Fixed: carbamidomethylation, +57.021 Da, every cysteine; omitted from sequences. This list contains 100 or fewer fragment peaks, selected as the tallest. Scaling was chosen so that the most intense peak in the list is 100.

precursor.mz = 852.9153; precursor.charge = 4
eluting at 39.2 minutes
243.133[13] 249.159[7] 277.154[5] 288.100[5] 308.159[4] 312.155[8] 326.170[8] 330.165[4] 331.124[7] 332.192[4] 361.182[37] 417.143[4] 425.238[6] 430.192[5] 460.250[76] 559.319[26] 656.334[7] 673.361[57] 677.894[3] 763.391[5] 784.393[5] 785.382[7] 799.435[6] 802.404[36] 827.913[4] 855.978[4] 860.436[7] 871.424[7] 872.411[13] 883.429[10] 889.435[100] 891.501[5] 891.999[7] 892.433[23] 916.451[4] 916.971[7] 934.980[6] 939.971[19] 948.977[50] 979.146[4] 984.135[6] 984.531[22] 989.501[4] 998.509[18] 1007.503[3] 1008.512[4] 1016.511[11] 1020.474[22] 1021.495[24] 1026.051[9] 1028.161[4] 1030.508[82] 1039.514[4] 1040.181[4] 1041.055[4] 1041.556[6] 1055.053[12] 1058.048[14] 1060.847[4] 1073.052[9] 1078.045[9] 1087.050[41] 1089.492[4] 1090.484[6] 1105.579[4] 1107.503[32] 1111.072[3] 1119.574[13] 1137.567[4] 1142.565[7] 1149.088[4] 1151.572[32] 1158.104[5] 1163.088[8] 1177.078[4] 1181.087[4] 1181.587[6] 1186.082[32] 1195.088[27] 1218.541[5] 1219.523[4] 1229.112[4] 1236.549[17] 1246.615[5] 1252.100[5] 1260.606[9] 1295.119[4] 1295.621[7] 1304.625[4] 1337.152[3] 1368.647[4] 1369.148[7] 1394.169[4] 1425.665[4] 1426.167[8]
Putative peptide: EVVM[Oxidation]GIRPENIRDEEIYLESMSENVVEGR (98%)
Mods: oxidation on M4
Monoisotopic mass: 3407.6337 Da
Mass error: -0.5 ppm
Share of listed intensity explained: 75%
Protein match: ABC transporter related protein (Cthe_1862, A3DGK4)
Position in protein: 282-310
Precursor neutral mass: 3407.632 Da
Residues the ladder does not order: E1-V2, V3-D13, E27-R29
Peak labels: 243.13 [internal-EI]; 249.16 [internal-IY-CO]; 277.15 [internal-IY]; 312.16 [internal-LES-H2O]; 330.17 [internal-LES]; 331.12 [internal-SEN]; 361.18 [y3]; 430.19 [internal-SENV]; 460.25 [y4]; 559.32 [y5]; 656.33 [y6-NH3]; 673.36 [y6]; 763.39 [b13²⁺]; 785.38 [y7-NH3]; 802.40 [y7]; 827.91 [b14²⁺]; 871.42 [y8-H2O]; 872.41 [y8-NH3]; 883.43 [b15-H2O²⁺]; 889.44 [y8]; 892.43 [b15²⁺]; 939.97 [b16-H2O²⁺]; 948.98 [b16²⁺]; 1020.47 [y9]; 1021.50 [b17-H2O²⁺]; 1030.51 [b17²⁺]; 1060.85 [y27³⁺]; 1078.05 [b18-H2O²⁺]; 1087.05 [b18²⁺]; 1089.49 [y10-H2O]; 1090.48 [y10-NH3]; 1107.50 [y10]; 1142.57 [b19-H2O²⁺]; 1151.57 [b19²⁺]; 1186.08 [b20-H2O²⁺]; 1195.09 [b20²⁺]; 1218.54 [y11-H2O]; 1219.52 [y11-NH3]; 1236.55 [y11]; 1252.10 [b21-NH3²⁺]; 1260.61 [b21²⁺]; 1295.12 [b22-H2O²⁺]; 1295.62 [b22-H2O²⁺ M+1]; 1368.65 [b23²⁺]; 1369.15 [b23²⁺ M+1]; 1425.67 [b24²⁺]; 1426.17 [b24²⁺ M+1]

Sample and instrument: Conditions of this sample: organism: SEM1b microbial consortium (Ruminiclostridium thermocellum, Coprothermobacter proteolyticus, Methanothermobacter thermautotrophicus and others); material: cells from culture; medium: spruce cellulose medium; time: 18 h. Proteins were digested with trypsin. The measurements used Q Exactive as the mass spectrometer and HCD for fragmentation.